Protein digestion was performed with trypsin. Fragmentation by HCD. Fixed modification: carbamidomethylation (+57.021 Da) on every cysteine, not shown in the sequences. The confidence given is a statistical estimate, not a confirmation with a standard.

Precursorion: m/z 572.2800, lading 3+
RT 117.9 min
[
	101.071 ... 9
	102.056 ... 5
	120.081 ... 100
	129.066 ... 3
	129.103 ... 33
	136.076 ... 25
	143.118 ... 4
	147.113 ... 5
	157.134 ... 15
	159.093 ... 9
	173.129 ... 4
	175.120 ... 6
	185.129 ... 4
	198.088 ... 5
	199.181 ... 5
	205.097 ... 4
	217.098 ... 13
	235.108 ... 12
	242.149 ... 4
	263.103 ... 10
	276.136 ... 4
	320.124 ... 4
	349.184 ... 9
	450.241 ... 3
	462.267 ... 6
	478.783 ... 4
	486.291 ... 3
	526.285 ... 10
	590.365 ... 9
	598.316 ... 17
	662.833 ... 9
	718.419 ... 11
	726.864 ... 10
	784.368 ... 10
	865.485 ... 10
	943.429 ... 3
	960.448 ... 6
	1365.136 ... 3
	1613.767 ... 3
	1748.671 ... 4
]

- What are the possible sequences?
  FDGAEGSWFQKISSR (very high, 99%)

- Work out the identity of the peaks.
  175.120 = y(1), 349.184 = y(3), 462.267 = y(4), 590.365 = y(5), 718.419 = y(6), 865.485 = y(7), 526.285 = y(8)++, 598.316 = y(10)++, 662.833 = y(11)++, 726.864 = y(13)++, 784.368 = y(14)++, 263.103 = b(2), 320.124 = b(3), 235.108 = a(2), 129.066 = GA internal, 276.136 = FQ internal, 101.071 = immonium Q, 102.056 = immonium E, 120.081 = immonium F, 159.093 = immonium W

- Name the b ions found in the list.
  b2 and b3.

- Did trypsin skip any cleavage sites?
  Yes; the enzyme missed 1, after K11.

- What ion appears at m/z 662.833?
  The peak at m/z 662.833 is assigned to y(11)++, which represents the last 11 residues (EGSWFQKISSR), charge 2+.